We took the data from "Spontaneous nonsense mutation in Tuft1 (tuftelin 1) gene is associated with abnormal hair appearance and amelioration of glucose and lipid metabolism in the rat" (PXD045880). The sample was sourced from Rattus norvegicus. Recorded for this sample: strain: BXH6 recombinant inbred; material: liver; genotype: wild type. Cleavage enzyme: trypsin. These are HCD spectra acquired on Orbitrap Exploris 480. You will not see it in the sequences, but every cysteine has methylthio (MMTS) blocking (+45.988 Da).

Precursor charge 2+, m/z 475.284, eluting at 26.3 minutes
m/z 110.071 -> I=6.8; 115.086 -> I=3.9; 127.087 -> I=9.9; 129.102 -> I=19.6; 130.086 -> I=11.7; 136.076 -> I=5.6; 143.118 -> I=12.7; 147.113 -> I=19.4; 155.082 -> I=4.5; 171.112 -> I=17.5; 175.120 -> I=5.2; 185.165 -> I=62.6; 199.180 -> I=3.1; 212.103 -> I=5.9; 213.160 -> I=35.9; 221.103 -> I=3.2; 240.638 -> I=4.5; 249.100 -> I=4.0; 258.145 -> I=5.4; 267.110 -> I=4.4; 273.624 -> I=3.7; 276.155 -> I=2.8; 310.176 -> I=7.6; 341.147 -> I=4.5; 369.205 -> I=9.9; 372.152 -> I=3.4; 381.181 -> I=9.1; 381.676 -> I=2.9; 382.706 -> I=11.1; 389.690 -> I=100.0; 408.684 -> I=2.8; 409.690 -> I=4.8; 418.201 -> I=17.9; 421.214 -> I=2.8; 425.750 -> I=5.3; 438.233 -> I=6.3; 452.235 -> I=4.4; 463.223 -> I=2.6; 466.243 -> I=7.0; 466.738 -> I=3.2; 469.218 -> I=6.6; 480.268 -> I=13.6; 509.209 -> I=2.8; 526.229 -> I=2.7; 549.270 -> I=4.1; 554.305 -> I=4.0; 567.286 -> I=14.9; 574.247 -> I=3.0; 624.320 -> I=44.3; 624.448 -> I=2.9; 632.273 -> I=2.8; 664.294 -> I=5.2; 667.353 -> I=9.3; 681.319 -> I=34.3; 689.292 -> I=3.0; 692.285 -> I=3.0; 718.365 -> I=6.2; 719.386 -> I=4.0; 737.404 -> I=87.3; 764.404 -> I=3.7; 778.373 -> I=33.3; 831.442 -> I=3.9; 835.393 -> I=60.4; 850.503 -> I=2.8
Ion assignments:
110.071: imm. H
175.120: y_1
185.165: a_2
213.160: b_2
240.638: y_4²⁺
258.145: internal LGS
369.205: y_7²⁺
425.750: y_8²⁺
480.268: y_4
624.320: y_6
719.386: y_7-H2O
737.404: y_7
Candidates, best first: {"VILGSPAHR": "98%"}
Calculated mass: 948.5505 Da; Explained intensity: 35%; Bonds covered: 5 of 8; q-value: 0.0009; Source protein: Serine protease HTRA2, mitochondrial (Htra2, F7FLZ6); Location: 396-404; Stretches of unproven order: G4-S5, P6-H8